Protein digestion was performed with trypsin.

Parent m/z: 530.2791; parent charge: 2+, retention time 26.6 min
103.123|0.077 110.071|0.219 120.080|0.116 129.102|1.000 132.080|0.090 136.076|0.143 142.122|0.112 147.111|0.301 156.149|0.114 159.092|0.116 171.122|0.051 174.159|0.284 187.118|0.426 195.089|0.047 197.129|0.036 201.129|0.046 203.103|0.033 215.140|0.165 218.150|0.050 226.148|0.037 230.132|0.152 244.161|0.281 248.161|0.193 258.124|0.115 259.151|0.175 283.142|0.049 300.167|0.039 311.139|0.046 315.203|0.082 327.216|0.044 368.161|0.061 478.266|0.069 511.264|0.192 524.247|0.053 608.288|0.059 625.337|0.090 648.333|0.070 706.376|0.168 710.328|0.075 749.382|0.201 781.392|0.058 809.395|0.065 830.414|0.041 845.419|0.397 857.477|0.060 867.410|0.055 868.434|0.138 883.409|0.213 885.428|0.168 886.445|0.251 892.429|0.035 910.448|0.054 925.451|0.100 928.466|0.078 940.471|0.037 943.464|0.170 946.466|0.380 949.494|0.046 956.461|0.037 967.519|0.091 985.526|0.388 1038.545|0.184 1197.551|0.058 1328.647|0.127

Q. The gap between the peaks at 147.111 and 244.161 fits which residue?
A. Delta = 97.050; match: proline (P) (residue mass 97.053).

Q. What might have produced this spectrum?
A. ITGYFYAPK (99%)

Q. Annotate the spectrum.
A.
147.111: y1
244.161: y2
315.203: y3
478.266: y4
625.337: y5
845.419: y7
946.466: y8
215.140: b2
129.102: y1-18
928.466: y8-18
197.129: b2-18
368.161: int GYF
120.080: Imm-F
136.076: Imm-Y

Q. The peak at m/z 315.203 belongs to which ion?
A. That peak, m/z 315.203, is y3: the last 3 residues (APK), charge 1+.

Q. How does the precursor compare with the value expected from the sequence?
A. The computed m/z is 530.2791; the error is therefore 0.0 ppm.